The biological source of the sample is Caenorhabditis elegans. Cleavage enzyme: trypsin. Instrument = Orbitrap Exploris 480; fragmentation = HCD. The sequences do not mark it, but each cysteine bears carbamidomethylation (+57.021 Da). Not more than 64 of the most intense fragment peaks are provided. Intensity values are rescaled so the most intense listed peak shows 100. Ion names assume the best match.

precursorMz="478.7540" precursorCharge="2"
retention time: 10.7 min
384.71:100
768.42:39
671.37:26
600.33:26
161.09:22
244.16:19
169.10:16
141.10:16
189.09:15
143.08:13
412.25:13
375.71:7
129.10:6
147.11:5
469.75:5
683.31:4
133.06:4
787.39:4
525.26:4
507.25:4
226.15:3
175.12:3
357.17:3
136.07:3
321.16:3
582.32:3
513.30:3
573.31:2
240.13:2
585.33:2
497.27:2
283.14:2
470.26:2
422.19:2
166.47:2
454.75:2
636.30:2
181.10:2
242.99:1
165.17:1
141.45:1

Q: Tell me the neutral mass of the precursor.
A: 955.493 Da. Working: subtract the proton mass 1.00728 from the m/z, then multiply by 2.

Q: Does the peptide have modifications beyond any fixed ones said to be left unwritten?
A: No modification to report.

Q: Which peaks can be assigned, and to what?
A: 147.11 = y1 +K, 244.16 = y2 +P, 412.25 = y4 +PA, 513.30 = y5 +T, 600.33 = y6 +S, 671.37 = y7 +A, 768.42 = y8 +P, 384.71 = y8(2+), 189.09 = b2 +ST, 357.17 = b4 +PA, 129.10 = y1-H2O, 226.15 = y2-H2O, 582.32 = y6-H2O, 375.71 = y8-H2O(2+), 161.09 = a2, 469.75 = precursor-H2O(2+), 141.10 = internal PA-CO, 169.10 = internal PA, 525.26 = internal PASTPA

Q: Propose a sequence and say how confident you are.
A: STPASTPAPK - 0.99

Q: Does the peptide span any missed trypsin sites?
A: The peptide contains none.